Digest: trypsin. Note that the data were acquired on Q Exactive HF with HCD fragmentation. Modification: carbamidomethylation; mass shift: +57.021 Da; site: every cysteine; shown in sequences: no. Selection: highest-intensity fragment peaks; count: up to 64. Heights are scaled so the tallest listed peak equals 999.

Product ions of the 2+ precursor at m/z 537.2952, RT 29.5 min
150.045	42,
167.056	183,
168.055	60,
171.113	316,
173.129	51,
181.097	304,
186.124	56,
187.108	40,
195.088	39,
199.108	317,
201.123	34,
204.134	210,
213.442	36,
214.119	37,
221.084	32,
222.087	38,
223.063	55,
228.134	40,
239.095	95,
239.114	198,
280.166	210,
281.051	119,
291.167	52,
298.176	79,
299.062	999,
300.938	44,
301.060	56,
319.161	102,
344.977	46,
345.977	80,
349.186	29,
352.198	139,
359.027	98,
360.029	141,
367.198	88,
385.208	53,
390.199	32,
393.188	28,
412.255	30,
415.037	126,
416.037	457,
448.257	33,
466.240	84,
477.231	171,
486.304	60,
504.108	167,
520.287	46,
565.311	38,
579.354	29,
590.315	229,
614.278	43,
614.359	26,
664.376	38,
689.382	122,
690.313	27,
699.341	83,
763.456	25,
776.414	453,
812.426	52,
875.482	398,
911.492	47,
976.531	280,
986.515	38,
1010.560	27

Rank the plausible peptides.
1) PTVSVLSADGK, confident

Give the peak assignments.
171.113 a2, 173.129 int TV-CO, 181.097 b2-H2O, 186.124 y2-H2O, 187.108 y2-NH3, 199.108 b2, 201.123 int TV, 204.134 y2, 280.166 b3-H2O, 298.176 b3, 319.161 y3, 367.198 b4-H2O, 385.208 b4, 390.199 y4, 477.231 y5, 579.354 b6-H2O, 590.315 y6, 689.382 y7, 776.414 y8, 875.482 y9, 976.531 y10

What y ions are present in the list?
y2, y3, y4, y5, y6, y7, y8, y9 and y10.

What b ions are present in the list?
b2, b3 and b4.